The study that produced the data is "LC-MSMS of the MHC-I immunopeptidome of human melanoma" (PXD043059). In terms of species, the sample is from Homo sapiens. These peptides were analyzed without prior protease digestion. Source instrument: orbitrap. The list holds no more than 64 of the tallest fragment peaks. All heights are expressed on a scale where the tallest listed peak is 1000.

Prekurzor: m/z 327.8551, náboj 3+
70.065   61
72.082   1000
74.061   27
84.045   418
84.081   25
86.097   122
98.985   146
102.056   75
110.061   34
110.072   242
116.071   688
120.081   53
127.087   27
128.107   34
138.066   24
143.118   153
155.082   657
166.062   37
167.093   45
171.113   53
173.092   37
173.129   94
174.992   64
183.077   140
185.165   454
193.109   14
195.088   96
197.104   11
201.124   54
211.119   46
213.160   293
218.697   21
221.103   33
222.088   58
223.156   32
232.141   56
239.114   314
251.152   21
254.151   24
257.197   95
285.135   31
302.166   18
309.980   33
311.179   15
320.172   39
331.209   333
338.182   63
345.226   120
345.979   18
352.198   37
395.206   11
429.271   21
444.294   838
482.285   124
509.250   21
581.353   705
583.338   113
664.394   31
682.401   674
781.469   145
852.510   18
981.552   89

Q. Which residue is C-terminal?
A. Valine, symbol V.

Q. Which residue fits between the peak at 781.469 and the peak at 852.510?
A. Subtraction gives 71.041, which matches the residue mass of alanine (A) (71.037).

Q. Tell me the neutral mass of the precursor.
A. Neutral mass = 3 × (m/z − 1.00728) = 980.543 Da.

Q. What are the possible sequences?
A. EAVTHIGRV - confident, 99%

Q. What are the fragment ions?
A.
72.082: immonium V
444.294: y4
581.353: y5
682.401: y6
84.045: immonium E-H2O
331.209: y3
239.114: int. TH
110.072: immonium H
143.118: int. AV-CO
781.469: y7
183.077: b2-H2O
86.097: immonium L/I
173.129: int. VT-CO
981.552: prec
102.056: a1
338.182: int. VTH
201.124: int. VT
171.113: int. AV
211.119: int. TH-CO
320.172: int. VTH-H2O
352.198: int. THI
173.092: a2
221.103: int. TH-H2O
223.156: int. HI-CO
664.394: y6-H2O
74.061: immonium T
251.152: int. HI
852.510: y8

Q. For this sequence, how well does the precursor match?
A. The theoretical m/z is 327.8541, which gives an error of +3.2 ppm.